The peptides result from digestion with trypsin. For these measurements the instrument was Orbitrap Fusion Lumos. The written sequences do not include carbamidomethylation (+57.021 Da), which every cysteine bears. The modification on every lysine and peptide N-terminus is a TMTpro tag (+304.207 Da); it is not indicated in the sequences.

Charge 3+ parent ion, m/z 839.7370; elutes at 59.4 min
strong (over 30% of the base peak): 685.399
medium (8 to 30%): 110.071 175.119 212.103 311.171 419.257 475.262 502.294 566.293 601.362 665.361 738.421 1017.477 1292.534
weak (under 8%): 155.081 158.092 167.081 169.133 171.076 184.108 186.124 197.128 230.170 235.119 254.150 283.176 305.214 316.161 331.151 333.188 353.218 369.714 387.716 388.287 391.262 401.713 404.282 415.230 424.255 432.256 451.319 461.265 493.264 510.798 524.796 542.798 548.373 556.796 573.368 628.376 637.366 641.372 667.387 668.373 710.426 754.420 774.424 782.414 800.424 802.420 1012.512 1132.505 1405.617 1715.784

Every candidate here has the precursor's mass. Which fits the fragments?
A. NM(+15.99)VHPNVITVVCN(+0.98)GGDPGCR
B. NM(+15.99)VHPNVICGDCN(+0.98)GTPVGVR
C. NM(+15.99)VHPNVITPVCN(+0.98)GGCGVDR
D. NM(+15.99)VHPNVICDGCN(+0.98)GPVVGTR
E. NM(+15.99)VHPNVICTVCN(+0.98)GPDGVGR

It's D: NM(+15.99)VHPNVICDGCN(+0.98)GPVVGTR.

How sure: 99%
Ion assignments: 110.071 [imm H], 155.081 [int. GP], 158.092 [y1-NH3], 169.133 [int. PV-CO], 175.119 [y1], 184.108 [int. PN-CO], 197.128 [int. PV], 212.103 [int. PN], 235.119 [int. HP], 254.150 [int. GPV], 305.214 [cleaved tag], 311.171 [int. PNV], 316.161 [y3-NH3], 333.188 [y3], 353.218 [int. GPVV], 391.262 [a1], 401.713 [b4++], 415.230 [y4-NH3], 419.257 [b1], 424.255 [int. PNVI], 432.256 [y4], 502.294 [b2-CH4SO], 556.796 [b7++], 566.293 [b2], 601.362 [b3-CH4SO], 628.376 [y6], 637.366 [a3], 665.361 [b3], 667.387 [y7-H2O], 668.373 [y7-NH3], 685.399 [y7], 738.421 [b4-CH4SO], 774.424 [a4], 782.414 [y8-H2O], 800.424 [y8], 802.420 [b4], 1017.477 [y10], 1132.505 [y11], 1292.534 [y12], 1405.617 [y13], 1715.784 [y16]